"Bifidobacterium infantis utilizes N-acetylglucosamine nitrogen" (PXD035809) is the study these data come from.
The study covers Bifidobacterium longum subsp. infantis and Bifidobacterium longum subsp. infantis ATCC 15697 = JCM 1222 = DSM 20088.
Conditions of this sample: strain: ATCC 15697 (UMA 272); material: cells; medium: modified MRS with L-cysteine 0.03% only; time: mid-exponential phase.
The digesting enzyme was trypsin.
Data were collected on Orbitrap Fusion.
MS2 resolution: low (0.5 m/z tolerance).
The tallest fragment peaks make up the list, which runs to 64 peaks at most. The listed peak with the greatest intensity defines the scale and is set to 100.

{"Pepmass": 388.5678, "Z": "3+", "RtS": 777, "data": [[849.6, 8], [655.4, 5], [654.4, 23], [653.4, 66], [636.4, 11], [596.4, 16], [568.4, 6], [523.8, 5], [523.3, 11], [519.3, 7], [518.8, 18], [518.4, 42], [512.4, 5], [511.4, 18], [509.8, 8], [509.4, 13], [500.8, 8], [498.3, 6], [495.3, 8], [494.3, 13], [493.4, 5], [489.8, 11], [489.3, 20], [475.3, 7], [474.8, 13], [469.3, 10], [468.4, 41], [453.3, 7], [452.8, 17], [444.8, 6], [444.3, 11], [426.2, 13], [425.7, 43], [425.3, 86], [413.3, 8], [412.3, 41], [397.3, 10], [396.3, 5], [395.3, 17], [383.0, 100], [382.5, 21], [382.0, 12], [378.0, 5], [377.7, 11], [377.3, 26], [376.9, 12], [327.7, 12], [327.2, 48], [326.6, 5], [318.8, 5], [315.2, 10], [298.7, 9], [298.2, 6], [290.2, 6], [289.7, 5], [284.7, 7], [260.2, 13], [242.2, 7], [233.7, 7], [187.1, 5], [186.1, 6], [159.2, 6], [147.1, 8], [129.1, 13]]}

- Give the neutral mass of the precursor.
  Multiplying (m/z − 1.00728) by 3 gives a neutral mass of 1162.682 Da.

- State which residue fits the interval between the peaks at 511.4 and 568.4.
  Spacing 57.0 -> glycine (G), residue mass 57.0.

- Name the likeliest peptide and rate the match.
  KSVPVGQAHIK, 0.99

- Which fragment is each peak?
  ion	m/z
y1-H2O	129.1
y1	147.1
y2	260.2
b6 2+	284.7
b3-NH3	298.2
y5 2+	298.7
b3	315.2
y6 2+	327.2
y7 2+	376.9
precursor-H2O 3+	383.0
b4-NH3	395.3
b4-NH3 isotope	396.3
y3	397.3
b4	412.3
b4 isotope	413.3
y8 2+	425.3
b9 2+	452.8
y4	468.4
y4 isotope	469.3
y9 2+	474.8
b5-H2O	493.4
b5-NH3	494.3
b10 2+ or y10-H2O 2+	509.4
b5	511.4
b5 isotope	512.4
y10 2+	518.4
b6	568.4
y5	596.4
y6-NH3	636.4
y6	653.4
y6 isotope	654.4
y8	849.6

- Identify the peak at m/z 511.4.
  The peak at m/z 511.4 belongs to b5, i.e. the first 5 residues (KSVPV), charge 1+.

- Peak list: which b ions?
  b3, b4, b5, b6 and b9.

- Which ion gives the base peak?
  m/z 383.0 corresponds to precursor-H2O 3+, i.e. the whole peptide after loss of water.

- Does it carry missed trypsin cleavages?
  Missed after K1; count 1.